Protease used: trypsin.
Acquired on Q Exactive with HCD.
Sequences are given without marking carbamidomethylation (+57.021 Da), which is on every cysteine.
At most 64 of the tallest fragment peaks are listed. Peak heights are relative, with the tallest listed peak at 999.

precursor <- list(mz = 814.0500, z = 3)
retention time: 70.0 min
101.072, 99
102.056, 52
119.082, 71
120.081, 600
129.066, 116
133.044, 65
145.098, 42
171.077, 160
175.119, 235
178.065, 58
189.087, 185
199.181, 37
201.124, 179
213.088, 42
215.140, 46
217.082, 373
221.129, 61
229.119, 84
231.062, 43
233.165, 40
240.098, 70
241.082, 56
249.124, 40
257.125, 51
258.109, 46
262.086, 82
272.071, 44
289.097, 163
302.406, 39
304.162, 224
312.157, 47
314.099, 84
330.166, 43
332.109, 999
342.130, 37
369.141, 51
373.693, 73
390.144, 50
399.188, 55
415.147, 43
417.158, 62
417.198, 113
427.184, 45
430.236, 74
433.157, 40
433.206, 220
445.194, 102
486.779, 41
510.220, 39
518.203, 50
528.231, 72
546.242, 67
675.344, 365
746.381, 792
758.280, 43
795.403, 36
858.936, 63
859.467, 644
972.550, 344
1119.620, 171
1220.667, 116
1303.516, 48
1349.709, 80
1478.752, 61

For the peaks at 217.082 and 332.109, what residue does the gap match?
That is a gap of 115.027, so it matches aspartate (D) (residue mass 115.027).

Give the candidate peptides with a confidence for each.
* TDDLTCQQEETFLLAK(+114.04)EER (99%)

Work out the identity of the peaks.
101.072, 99 immonium Q
102.056, 52 immonium E
119.082, 71 unknown
120.081, 600 immonium F
129.066, 116 unknown
133.044, 65 immonium C(cam)
145.098, 42 unknown
171.077, 160 unknown
175.119, 235 y1
178.065, 58 unknown
189.087, 185 a2
199.181, 37 unknown
201.124, 179 internal-DL-28
213.088, 42 unknown
215.140, 46 internal-LT
217.082, 373 b2
221.129, 61 internal-TF-28
229.119, 84 internal-DL
231.062, 43 internal-DD
233.165, 40 unknown
240.098, 70 internal-QE-18
241.082, 56 unknown
249.124, 40 internal-TF
257.125, 51 internal-QQ
258.109, 46 internal-QE
262.086, 82 internal-TC
272.071, 44 unknown
289.097, 163 internal-CQ
302.406, 39 unknown
304.162, 224 y2
312.157, 47 internal-DLT-18
314.099, 84 b3-18
330.166, 43 internal-DLT
332.109, 999 b3
342.130, 37 unknown
369.141, 51 unknown
373.693, 73 y5(2+)
390.144, 50 internal-TCQ
399.188, 55 unknown
415.147, 43 unknown
417.158, 62 internal-CQQ
417.198, 113 a4
427.184, 45 b4-18
430.236, 74 y6(2+)
433.157, 40 unknown
433.206, 220 y3
445.194, 102 b4
486.779, 41 y7(2+)
510.220, 39 unknown
518.203, 50 internal-TCQQ
528.231, 72 b5-18
546.242, 67 b5
675.344, 365 y4
746.381, 792 y5
758.280, 43 unknown
795.403, 36 y12-17(2+)
858.936, 63 y13-18(2+)
859.467, 644 y6
972.550, 344 y7
1119.620, 171 y8
1220.667, 116 y9
1303.516, 48 b11-18
1349.709, 80 y10
1478.752, 61 y11